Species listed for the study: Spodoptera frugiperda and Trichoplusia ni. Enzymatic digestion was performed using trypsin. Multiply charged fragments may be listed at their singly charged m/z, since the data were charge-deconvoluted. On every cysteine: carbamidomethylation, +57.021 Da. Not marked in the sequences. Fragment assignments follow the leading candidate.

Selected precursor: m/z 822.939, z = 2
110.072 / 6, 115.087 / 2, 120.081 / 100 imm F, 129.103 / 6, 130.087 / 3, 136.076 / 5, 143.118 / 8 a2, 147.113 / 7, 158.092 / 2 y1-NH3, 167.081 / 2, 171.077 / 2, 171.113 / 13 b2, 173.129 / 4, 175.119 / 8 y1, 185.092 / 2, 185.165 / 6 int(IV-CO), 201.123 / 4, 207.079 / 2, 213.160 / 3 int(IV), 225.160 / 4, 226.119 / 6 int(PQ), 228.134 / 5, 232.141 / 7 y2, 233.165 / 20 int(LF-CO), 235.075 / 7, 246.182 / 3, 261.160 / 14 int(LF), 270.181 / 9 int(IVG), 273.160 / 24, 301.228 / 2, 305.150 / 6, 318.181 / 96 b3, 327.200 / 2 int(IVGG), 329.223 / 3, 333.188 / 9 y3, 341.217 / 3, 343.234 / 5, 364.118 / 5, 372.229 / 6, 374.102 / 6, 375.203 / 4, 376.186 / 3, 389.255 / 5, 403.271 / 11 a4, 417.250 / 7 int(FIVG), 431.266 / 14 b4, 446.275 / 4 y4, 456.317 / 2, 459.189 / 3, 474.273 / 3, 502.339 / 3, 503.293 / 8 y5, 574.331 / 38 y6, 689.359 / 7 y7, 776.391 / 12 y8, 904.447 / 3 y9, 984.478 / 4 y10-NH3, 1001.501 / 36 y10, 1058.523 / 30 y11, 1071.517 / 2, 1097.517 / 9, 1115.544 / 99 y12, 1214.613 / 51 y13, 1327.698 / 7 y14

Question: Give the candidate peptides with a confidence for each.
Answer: {"GLFIVGGPQSDAGLTGR": 0.99}

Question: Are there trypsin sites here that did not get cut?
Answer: Missed cleavages: none.

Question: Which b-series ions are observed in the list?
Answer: b2, b3 and b4.

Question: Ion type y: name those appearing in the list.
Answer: y1, y2, y3, y4, y5, y6, y7, y8, y9, y10, y11, y12, y13 and y14.

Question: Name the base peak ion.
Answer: m/z 120.081 is due to imm F, that is, the immonium ion of phenylalanine.